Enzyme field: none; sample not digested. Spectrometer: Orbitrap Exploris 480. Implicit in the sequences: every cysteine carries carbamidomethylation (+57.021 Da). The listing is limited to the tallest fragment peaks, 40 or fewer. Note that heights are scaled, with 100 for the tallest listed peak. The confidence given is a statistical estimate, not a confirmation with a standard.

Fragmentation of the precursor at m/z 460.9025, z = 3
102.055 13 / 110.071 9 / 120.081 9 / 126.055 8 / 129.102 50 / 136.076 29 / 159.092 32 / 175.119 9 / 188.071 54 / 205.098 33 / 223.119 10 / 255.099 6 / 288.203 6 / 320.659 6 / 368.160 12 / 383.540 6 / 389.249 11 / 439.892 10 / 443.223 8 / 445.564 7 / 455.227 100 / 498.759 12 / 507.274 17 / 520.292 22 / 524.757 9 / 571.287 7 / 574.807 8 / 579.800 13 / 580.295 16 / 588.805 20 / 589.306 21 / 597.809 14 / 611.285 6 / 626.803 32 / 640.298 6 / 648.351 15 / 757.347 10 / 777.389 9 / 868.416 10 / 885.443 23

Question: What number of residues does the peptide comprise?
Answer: A total of 10 residues.

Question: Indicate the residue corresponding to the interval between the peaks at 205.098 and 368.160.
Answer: That is a gap of 163.062, so it matches tyrosine (Y) (residue mass 163.063).

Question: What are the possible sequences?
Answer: {"KNREELDKYW": "very high"}

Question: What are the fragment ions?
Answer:
102.055 imm E
136.076 imm Y
159.092 imm W
205.098 y1
320.659 b5-NH3(2+)
368.160 y2
443.223 b7(2+)
455.227 parent-NH3(3+)
498.759 b8-NH3(2+)
507.274 b8(2+)
579.800 b9-H2O(2+)
580.295 b9-NH3(2+)
588.805 b9(2+)
589.306 b9(2+) M+1
611.285 y4
626.803 y9(2+)
868.416 b7-NH3
885.443 b7

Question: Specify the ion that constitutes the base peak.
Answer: m/z 455.227 is assigned as parent-NH3(3+), that is, the whole peptide after loss of ammonia.

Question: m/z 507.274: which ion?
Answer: m/z 507.274 represents b8(2+), namely the first 8 residues (KNREELDK), charge 2+.